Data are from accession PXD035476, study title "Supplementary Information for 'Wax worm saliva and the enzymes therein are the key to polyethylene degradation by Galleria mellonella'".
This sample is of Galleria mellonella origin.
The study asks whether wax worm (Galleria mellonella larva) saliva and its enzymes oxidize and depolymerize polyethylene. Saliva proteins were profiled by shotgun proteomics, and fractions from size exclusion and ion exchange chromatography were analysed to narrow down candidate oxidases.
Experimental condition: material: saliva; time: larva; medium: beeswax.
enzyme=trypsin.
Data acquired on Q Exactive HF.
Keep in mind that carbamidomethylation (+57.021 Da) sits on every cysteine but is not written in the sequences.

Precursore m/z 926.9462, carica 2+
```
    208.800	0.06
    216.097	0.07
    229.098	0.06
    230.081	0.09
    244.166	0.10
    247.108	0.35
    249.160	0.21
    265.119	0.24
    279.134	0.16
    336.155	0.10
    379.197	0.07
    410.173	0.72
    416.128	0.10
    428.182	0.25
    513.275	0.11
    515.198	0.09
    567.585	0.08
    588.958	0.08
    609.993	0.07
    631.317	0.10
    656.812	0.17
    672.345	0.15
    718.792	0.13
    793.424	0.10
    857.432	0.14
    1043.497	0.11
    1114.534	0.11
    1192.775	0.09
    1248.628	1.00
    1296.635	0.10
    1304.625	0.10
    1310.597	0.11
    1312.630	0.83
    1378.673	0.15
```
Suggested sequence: YTYIPTAADM(+15.99)YSTALR
Certainty: very likely, 90%
Mass error: +3.5 ppm
Explained intensity: 63%
Bonds covered: 6 of 15
Species: Galleria mellonella
Precursor neutral mass: 1851.878 Da
Fragment ions:
m/z 247.108: b2-H2O
m/z 265.119: b2
m/z 410.173: b3-H2O
m/z 428.182: b3
m/z 656.812: y12 2+
m/z 793.424: y7-CH4SO
m/z 857.432: y7
m/z 1043.497: y9
m/z 1114.534: y10
m/z 1248.628: y12-CH4SO
m/z 1312.630: y12